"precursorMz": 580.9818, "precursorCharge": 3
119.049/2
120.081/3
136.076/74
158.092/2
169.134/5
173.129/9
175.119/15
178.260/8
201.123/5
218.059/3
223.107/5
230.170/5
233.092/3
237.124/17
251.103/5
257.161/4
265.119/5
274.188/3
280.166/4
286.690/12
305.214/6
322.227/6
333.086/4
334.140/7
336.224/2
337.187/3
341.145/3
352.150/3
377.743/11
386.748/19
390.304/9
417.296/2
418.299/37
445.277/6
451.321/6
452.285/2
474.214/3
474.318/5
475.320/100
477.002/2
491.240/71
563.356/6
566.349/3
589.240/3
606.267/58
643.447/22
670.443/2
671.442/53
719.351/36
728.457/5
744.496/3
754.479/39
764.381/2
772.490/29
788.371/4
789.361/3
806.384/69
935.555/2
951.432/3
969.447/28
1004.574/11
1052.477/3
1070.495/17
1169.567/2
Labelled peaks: 136.076 immonium Y, 158.092 y1-NH3, 173.129 internal VT-CO, 175.119 y1, 201.123 internal VT, 218.059 internal GC(+57.02), 223.107 internal YS-CO, 233.092 internal YS-H2O, 237.124 internal TY-CO, 251.103 internal YS, 257.161 y2-NH3, 265.119 internal TY, 274.188 y2, 305.214 intact tag, 333.086 internal DGC(+57.02), 334.140 internal TYS-H2O, 352.150 internal TYS, 390.304 a1, 418.299 b1, 474.214 y4-NH3, 475.320 b2, 491.240 y4, 589.240 y5-NH3, 606.267 y5, 643.447 a4, 671.442 b4, 719.351 y6, 744.496 a5, 754.479 b5-H2O, 772.490 b5, 788.371 y7-H2O, 789.361 y7-NH3, 806.384 y7, 935.555 b6, 951.432 y8-H2O, 969.447 y8, 1004.574 b7-H2O, 1052.477 y9-H2O, 1070.495 y9, 1169.567 y10
Candidate: (+304.21)-IGPVTYSLDGC(+57.02)VR
Match confidence: secure, 99%
Chemical formula: C70[13C]7H126N18[15N]2O23S; Calculated mass: 1739.9201 Da; Cleavages seen: 11 of 12; From protein: Laminin subunit alpha-2 (Lama2, Q60675); Protein positions: 2895-2907; Species: Mus musculus

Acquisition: Sample organism: Mus musculus. Experimental condition: material: heart. Enzymatic digestion was performed using trypsin. The fragmentation method was HCD, and the measurements were made on Orbitrap Fusion Lumos.